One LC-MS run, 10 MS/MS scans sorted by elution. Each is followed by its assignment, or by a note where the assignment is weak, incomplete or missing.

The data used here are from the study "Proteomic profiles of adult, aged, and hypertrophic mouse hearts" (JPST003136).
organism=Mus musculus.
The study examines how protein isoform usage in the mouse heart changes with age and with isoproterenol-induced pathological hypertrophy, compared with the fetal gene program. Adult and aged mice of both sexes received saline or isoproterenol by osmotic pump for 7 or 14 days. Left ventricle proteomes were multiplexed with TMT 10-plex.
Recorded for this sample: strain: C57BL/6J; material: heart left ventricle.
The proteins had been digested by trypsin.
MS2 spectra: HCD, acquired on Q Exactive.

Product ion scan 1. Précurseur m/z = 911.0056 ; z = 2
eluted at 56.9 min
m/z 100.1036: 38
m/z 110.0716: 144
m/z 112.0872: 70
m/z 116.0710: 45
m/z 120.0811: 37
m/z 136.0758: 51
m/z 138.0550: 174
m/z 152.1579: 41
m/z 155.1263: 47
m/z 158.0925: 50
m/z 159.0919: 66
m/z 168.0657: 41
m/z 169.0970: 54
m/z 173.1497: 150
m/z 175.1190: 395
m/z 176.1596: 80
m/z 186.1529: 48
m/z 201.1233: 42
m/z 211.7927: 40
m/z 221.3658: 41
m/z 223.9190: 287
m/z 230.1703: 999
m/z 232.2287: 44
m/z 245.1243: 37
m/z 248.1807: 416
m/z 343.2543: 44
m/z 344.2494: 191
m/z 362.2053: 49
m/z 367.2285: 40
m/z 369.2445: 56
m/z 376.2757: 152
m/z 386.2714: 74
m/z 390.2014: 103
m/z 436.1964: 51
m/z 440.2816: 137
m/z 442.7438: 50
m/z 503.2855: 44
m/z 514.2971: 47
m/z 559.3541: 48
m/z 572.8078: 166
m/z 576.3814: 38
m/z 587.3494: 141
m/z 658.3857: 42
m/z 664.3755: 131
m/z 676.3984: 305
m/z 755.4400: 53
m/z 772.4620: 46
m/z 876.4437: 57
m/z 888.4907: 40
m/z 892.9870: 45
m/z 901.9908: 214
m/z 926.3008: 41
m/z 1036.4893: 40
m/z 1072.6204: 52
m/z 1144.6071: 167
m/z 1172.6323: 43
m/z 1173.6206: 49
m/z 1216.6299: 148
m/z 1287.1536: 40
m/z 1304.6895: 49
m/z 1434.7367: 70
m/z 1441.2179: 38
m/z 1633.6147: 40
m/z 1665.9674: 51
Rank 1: [TMT6plex]-RAFPAWADTSILSR picked at isotope +1
Assignment confidence: favoured
Matched peaks: y1 175.12; y6 676.40; y11 1216.63; y13 1434.74; b1 386.27; b5 772.46; b8 1144.61; b8++ 572.81; y1-NH3 158.09; y2-NH3 245.12; y6-H2O 658.39; b2-NH3 440.28; b3-NH3 587.35; b5-NH3 755.44; a3 576.38; precursor-NH3++ 901.99; immonium R-NH3 112.09; immonium F 120.08; immonium W 159.09; tag ion 230.17

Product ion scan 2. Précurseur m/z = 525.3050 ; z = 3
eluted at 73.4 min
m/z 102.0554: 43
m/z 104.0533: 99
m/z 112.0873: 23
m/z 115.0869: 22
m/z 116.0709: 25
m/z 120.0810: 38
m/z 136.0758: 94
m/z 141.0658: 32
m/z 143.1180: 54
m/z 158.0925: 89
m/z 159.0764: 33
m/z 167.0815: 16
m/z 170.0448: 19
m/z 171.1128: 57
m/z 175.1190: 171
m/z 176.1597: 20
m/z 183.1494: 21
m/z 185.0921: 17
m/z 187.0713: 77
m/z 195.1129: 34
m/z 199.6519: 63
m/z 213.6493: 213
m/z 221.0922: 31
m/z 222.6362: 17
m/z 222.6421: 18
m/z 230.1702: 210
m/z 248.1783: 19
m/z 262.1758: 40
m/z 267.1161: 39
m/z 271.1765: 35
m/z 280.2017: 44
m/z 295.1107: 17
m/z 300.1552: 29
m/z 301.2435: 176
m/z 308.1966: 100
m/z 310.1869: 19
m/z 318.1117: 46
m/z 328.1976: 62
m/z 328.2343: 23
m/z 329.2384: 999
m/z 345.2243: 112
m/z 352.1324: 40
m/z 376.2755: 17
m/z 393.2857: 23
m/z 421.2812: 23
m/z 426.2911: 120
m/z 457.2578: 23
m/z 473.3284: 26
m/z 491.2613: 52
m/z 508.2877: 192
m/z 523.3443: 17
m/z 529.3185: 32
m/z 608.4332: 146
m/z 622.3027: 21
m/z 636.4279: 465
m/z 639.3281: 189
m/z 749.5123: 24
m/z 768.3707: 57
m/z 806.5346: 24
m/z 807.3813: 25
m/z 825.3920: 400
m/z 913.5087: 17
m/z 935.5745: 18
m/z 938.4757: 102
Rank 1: [TMT6plex]-VPPLIGEMYGLR
Assignment confidence: secure
Matched peaks: y1 175.12; y3 345.22; y4 508.29; y5 639.33; y6 768.37; y7 825.39; y8 938.48; b1 329.24; b2 426.29; b3 523.34; b4 636.43; b5 749.51; b6 806.53; b7 935.57; y1-NH3 158.09; y2-NH3 271.18; y3-NH3 328.20; y4-NH3 491.26; y5-NH3 622.30; y7-H2O 807.38; a1 301.24; a4 608.43; int(IG-CO) 143.12; int(GE-CO) 159.08; int(IG) 171.11; int(GE) 187.07; int(PP) 195.11; int(YG) 221.09; int(MY-CO) 267.12; int(MY) 295.11; int(IGE) 300.16; int(PPL) 308.20; int(GEM) 318.11; int(MYG) 352.13; int(PPLI) 421.28; immonium E 102.06; immonium M 104.05; immonium R-NH3 112.09; immonium Y 136.08; tag ion 230.17

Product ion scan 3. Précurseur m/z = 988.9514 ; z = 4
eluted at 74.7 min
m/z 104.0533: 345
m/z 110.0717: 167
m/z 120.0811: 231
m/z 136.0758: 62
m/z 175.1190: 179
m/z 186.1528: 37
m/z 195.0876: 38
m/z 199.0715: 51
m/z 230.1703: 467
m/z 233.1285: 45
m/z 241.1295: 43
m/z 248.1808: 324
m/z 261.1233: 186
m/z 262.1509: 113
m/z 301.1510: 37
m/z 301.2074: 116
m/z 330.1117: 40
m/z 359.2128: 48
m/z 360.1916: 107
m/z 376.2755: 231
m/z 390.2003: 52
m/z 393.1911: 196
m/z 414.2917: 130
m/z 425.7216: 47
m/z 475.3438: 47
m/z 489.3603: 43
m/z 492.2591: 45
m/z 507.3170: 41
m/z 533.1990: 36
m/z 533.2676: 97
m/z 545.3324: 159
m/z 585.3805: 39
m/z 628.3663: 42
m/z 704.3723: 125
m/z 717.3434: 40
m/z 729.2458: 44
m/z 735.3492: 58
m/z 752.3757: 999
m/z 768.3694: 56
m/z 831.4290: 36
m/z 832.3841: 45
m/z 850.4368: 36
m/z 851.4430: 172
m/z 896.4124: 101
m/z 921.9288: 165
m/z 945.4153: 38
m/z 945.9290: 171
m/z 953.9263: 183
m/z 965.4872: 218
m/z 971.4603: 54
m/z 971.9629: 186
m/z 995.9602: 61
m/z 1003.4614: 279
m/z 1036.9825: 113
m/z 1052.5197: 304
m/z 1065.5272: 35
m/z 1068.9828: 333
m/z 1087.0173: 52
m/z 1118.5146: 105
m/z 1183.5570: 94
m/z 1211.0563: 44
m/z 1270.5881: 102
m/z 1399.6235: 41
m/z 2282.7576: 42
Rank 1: [TMT6plex]-AIMM[Oxidation]ASQSLMC[Carbamidomethyl]GHQDVMVAGGMESMSNVPYVMSR picked at isotope +2
Assignment confidence: secure
Matched peaks: y1 175.12; y2 262.15; y3 393.19; y4 492.26; y6 752.38; y7 851.44; y8 965.49; y9 1052.52; y10 1183.56; y11 1270.59; y12 1399.62; b1 301.21; b2 414.29; b3 545.33; b6 850.44; b8 1065.53; b13++ 832.38; b14++ 896.41; b15++ 953.93; b16++ 1003.46; b17++ 1068.98; b18++ 1118.51; b21++ 1211.06; y6-NH3 735.35; b4-CH4SO 628.37; b15-NH3++ 945.42; int(GH) 195.09; int(PY-CO) 233.13; int(PY) 261.12; int(SNV) 301.15; int(VPY) 360.19; immonium M 104.05; immonium H 110.07; immonium Y 136.08; tag ion 230.17

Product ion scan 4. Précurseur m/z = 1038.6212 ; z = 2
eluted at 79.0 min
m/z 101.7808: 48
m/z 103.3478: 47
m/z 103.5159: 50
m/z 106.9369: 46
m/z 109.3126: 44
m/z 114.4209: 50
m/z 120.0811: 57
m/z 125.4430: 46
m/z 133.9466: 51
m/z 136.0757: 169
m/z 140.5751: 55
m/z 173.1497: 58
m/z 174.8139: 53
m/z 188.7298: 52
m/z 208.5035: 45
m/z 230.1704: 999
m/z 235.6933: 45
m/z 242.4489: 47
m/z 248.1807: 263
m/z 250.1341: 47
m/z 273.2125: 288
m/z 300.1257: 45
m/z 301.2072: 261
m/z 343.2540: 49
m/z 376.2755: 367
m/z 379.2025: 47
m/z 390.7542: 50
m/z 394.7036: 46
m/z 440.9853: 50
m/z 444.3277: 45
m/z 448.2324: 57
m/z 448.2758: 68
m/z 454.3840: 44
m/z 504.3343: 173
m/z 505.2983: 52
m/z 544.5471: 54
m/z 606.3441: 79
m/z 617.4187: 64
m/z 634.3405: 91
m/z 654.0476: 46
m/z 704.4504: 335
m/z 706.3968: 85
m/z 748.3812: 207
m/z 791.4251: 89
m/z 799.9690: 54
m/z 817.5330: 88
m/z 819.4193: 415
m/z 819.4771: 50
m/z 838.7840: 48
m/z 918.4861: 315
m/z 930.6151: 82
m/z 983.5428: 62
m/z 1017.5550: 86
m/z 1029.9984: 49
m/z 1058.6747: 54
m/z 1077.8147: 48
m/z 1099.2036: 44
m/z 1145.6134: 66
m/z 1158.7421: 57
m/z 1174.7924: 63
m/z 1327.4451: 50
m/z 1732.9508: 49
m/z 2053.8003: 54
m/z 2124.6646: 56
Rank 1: [TMT6plex]-AFGENAVVQLISLQK[TMT6plex] picked at isotope +1
Assignment confidence: secure
Matched peaks: y1 376.28; y2 504.33; y3 617.42; y4 704.45; y5 817.53; y6 930.62; y7 1058.67; b1 301.21; b2 448.28; b3 505.30; b4 634.34; b5 748.38; b6 819.42; b7 918.49; b8 1017.56; b9 1145.61; a1 273.21; a4 606.34; a6 791.43; immonium F 120.08; tag ion 230.17

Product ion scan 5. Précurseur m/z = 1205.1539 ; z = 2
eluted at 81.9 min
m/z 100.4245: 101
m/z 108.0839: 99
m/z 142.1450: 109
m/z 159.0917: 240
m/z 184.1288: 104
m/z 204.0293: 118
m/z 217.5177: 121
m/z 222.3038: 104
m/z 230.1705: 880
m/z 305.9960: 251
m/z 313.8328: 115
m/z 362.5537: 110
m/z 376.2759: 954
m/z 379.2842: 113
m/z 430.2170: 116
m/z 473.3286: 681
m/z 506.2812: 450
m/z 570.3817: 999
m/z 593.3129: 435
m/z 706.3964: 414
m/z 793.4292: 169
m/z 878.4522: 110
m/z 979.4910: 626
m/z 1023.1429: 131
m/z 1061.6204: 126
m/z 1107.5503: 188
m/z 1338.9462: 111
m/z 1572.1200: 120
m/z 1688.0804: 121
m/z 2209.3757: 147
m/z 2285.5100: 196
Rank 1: [TMT6plex]-FESISADQMTLSWLPPK[TMT6plex] picked at isotope +1
Assignment confidence: secure
Matched peaks: y1 376.28; y2 473.33; y3 570.38; b2 506.28; b3 593.31; b4 706.40; b5 793.43; b7 979.49; b8 1107.55; immonium W 159.09; tag ion 230.17

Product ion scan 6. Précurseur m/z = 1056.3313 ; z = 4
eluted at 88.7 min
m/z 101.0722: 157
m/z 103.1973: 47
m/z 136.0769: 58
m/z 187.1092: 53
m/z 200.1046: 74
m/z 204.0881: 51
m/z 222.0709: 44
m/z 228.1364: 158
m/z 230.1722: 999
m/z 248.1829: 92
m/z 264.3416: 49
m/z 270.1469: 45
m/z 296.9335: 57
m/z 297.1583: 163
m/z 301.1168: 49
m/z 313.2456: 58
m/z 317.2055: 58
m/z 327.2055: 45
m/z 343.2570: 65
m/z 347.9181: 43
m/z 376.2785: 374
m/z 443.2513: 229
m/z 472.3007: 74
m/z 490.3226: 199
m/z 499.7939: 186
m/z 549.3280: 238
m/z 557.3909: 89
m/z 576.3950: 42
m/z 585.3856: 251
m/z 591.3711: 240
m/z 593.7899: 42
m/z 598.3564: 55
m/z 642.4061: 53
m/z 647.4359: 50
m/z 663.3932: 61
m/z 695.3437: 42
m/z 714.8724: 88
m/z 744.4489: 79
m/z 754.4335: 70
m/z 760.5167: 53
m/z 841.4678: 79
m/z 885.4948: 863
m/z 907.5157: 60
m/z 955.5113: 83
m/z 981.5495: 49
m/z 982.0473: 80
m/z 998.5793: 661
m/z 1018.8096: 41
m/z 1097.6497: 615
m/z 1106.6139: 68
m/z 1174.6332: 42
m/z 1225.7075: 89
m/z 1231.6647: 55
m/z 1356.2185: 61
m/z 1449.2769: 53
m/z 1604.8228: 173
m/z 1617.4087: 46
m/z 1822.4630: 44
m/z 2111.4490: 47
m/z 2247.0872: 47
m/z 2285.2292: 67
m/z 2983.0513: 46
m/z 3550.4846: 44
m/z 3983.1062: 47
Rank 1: [TMT6plex]-LEIGQDLVQVSVAQYADTVK[TMT6plex]PEFYLNSYTNK[TMT6plex] picked at isotope +2
Assignment confidence: probable
Not ruled out: [TMT6plex]-LEIGQDLVQVSVAQ[Deamidated]YADTVK[TMT6plex]PEFYLNSYTNK[TMT6plex] picked at isotope +1 [outside chance]
Deamidation and a 13C precursor both add about 1 Da.
Matched peaks for the first candidate: y1 376.28; y2 490.32; y3 591.37; y4 754.43; y5 841.47; y6 955.51; y8 1231.66; y11 1604.82; y12++ 981.55; y16++ 1174.63; b1 343.26; b2 472.30; b3 585.39; b4 642.41; b6 885.49; b7 998.58; b8 1097.65; b9 1225.71; a3 557.39; int(VS) 187.11; int(AQ) 200.10; int(VQ) 228.14; int(GQD) 301.12; int(VQV) 327.21; immonium Q 101.07; immonium Y 136.08; tag ion 230.17; y12++ isotope 982.05

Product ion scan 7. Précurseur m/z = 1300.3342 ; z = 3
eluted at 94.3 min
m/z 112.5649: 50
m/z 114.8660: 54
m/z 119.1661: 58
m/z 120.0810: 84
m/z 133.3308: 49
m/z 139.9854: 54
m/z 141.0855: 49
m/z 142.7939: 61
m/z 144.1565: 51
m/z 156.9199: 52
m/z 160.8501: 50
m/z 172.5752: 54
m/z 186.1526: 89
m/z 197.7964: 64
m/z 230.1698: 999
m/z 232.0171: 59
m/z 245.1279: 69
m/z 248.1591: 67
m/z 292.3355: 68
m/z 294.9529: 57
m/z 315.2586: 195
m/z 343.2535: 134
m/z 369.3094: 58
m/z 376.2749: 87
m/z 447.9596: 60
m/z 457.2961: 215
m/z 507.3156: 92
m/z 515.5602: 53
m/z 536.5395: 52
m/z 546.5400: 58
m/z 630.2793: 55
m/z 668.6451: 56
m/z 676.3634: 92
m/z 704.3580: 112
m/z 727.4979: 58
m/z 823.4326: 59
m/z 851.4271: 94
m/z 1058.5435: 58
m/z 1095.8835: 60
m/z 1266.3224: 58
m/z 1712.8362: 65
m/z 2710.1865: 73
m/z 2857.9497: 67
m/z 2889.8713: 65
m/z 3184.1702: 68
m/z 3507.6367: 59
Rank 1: [TMT6plex]-INSC[Carbamidomethyl]FSANTVEQIIENLRQDGSPFAIEQMK[TMT6plex] picked at isotope +1
Assignment confidence: uncertain
Not ruled out: [TMT6plex]-INSC[Carbamidomethyl]FSAN[Deamidated]TVEQIIENLRQDGSPFAIEQMK[TMT6plex] [outside chance]; [TMT6plex]-INSC[Carbamidomethyl]FSANTVEQIIEN[Deamidated]LRQDGSPFAIEQMK[TMT6plex] [outside chance]
Deamidation and a 13C precursor both add about 1 Da.
Matched peaks for the first candidate: y1 376.27; y2 507.32; b1 343.25; b2 457.30; b4 704.36; b5 851.43; y28-NH3++ 1712.84; a1 315.26; a4 676.36; a5 823.43; immonium F 120.08; tag ion 230.17

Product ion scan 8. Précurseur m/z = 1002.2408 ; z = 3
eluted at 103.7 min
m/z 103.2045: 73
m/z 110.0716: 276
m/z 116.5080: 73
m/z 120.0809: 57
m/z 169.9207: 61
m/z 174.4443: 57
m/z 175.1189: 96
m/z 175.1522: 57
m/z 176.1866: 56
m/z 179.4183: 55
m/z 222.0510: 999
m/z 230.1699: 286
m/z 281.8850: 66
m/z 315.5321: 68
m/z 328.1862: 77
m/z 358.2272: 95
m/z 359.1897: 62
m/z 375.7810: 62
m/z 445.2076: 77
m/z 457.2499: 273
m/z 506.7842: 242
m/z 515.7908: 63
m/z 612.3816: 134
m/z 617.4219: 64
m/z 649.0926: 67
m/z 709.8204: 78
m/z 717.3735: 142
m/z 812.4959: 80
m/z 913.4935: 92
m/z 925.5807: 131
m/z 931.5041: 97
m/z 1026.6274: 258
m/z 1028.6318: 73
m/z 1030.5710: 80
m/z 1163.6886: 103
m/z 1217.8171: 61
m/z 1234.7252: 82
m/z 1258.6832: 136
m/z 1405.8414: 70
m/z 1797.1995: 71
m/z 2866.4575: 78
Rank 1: [TMT6plex]-QTGNSLTVLDVLEGLAHTISLPINLR picked at isotope +1
Assignment confidence: probable
Matched peaks: y1 175.12; y5 612.38; y7 812.50; y8 925.58; y9 1026.63; y10 1163.69; y11 1234.73; b1 358.23; b5 717.37; b7 931.50; b8 1030.57; b10 1258.68; b7-H2O 913.49; int(VLD) 328.19; immonium H 110.07; tag ion 230.17

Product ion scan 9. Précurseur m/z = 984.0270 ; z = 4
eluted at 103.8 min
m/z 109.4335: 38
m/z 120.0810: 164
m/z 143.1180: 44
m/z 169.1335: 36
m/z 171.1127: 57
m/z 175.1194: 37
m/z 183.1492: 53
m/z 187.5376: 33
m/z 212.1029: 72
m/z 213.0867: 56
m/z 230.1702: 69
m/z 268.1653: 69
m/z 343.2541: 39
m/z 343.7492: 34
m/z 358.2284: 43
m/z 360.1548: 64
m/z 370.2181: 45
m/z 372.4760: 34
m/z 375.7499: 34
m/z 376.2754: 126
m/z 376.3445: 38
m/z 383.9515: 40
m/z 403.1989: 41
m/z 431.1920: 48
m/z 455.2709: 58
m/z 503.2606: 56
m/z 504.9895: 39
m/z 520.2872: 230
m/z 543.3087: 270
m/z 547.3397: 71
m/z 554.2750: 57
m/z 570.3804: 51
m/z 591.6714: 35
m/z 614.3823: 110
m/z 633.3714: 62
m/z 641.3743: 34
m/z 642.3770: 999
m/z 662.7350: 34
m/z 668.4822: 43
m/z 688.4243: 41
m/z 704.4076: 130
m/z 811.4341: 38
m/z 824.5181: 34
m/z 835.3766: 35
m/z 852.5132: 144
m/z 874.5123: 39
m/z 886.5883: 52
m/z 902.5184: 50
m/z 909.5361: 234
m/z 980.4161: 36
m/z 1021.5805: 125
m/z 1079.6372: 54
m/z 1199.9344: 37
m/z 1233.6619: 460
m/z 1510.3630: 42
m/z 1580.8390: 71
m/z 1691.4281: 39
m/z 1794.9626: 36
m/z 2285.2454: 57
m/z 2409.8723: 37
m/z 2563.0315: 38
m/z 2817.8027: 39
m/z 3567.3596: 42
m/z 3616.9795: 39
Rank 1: [TMT6plex]-QGGAVPIGIGIGNADISEMQTISFIPDFAVAIPTFR picked at isotope +1
Assignment confidence: favoured
Not ruled out: [TMT6plex]-QGGAVPIGIGIGN[Deamidated]ADISEMQTISFIPDFAVAIPTFR [outside chance]
Deamidation and a 13C precursor both add about 1 Da.
Matched peaks for the first candidate: y1 175.12; y4 520.29; y5 633.37; y6 704.41; y8 874.51; y9 1021.58; y11 1233.66; y14 1580.84; y16 1794.96; b1 358.23; b4 543.31; b5 642.38; b7 852.51; b8 909.54; b10 1079.64; y4-NH3 503.26; a5 614.38; a7 824.52; int(AV-CO) 143.12; int(AV) 171.11; int(PD) 213.09; int(AVP) 268.17; int(PDF) 360.15; int(PDFA) 431.19; immonium F 120.08; tag ion 230.17

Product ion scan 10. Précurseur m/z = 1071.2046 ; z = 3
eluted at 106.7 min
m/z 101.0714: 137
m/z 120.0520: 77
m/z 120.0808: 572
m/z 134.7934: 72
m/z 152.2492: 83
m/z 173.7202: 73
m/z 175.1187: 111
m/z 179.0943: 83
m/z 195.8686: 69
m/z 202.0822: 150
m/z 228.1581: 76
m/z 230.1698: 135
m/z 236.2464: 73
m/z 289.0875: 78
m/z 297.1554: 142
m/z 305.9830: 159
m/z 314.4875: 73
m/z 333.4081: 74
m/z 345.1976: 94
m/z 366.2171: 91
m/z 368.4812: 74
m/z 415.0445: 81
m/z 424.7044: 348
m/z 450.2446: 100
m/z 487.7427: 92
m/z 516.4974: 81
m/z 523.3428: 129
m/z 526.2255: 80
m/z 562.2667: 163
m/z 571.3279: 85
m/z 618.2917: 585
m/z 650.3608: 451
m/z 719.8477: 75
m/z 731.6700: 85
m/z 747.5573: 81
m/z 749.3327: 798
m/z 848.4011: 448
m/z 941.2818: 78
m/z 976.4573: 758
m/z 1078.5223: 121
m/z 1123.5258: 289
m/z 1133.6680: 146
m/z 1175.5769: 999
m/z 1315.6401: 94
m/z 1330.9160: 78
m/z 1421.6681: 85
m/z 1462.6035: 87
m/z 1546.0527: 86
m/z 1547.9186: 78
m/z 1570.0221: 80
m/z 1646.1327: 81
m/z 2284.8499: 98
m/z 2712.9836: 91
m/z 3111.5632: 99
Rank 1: [TMT6plex]-DASDMVQFINSILDGTVPAQGGDSIFQR picked at isotope +1
Assignment confidence: favoured
Not ruled out: [TMT6plex]-DASDMVQFIN[Deamidated]SILDGTVPAQGGDSIFQR [outside chance]
Deamidation and a 13C precursor both add about 1 Da.
Matched peaks for the first candidate: y1 175.12; y3 450.24; y5 650.36; y10 1078.52; y11 1175.58; b1 345.20; b4 618.29; b5 749.33; b6 848.40; b7 976.46; b8 1123.53; int(NS) 202.08; int(PAQ) 297.16; int(PAQGGD) 526.23; immonium Q 101.07; immonium F 120.08; tag ion 230.17